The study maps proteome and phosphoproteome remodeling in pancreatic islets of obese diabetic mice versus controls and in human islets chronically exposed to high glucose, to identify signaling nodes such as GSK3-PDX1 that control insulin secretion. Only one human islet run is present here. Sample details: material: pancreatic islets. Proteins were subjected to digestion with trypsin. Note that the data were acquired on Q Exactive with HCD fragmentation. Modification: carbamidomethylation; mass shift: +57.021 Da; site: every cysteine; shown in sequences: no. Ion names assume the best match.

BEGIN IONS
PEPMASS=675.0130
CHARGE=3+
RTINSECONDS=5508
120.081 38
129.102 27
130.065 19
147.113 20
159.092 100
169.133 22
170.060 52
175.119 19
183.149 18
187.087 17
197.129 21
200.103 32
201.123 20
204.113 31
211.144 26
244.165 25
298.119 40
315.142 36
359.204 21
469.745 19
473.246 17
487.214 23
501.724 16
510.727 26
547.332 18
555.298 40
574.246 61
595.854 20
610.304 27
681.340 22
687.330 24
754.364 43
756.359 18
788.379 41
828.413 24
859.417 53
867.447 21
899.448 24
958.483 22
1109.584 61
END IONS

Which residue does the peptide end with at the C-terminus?
Arginine (R)

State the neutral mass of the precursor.
Using (m/z − 1.00728) × 3, the mass is 2022.017 Da.

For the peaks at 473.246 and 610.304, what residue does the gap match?
A gap of 137.058 fits histidine (H), residue mass 137.059.

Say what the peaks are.
175.12 -> y(1), 359.20 -> y(3), 473.25 -> y(4), 610.30 -> y(5), 681.34 -> y(6), 828.41 -> y(7), 899.45 -> y(8), 1109.58 -> y(10), 555.30 -> y(10)^2, 315.14 -> b(2), 298.12 -> b(2)-NH3, 120.08 -> imm F, 159.09 -> imm W

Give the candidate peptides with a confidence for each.
WQAQDLATPLAFAHNPSR
Posterior probability: 99%